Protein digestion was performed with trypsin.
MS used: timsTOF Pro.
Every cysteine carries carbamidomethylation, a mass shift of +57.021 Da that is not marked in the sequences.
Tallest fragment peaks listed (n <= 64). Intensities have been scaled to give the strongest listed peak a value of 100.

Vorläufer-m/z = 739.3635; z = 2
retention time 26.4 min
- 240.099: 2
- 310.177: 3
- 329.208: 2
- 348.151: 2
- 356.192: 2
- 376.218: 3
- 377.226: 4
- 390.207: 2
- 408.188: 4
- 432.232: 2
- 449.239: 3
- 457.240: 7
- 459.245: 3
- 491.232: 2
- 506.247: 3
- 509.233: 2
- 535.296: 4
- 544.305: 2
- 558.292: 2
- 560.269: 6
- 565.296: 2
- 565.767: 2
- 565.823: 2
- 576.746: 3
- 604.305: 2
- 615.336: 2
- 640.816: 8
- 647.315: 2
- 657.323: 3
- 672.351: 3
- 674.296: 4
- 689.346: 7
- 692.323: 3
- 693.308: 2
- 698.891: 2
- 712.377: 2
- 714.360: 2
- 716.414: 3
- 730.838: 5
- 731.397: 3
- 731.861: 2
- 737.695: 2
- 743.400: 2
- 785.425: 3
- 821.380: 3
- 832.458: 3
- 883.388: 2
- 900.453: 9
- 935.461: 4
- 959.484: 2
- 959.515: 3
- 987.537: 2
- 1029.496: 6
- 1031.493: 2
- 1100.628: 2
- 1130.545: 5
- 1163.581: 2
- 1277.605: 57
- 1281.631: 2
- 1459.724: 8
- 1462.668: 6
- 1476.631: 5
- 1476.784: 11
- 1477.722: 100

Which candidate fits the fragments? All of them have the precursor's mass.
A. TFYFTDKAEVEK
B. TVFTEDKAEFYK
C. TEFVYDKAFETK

B, peptide TVFTEDKAEFYK. Matches among the b and y ions: 0 for A, 11 for B and 0 for C.

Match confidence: 99%
Peak annotations:
- 310.177: y2 +YK
- 457.240: y3 +F
- 657.323: y5 +AE
- 785.425: y6 +K
- 900.453: y7 +D
- 1029.496: y8 +E
- 1130.545: y9 +T
- 565.767: y9++
- 1277.605: y10 +F
- 449.239: b4
- 693.308: b6 +ED
- 506.247: y8-H2O++
- 560.269: b5-H2O
- 730.838: p-NH3++
- 1477.722: p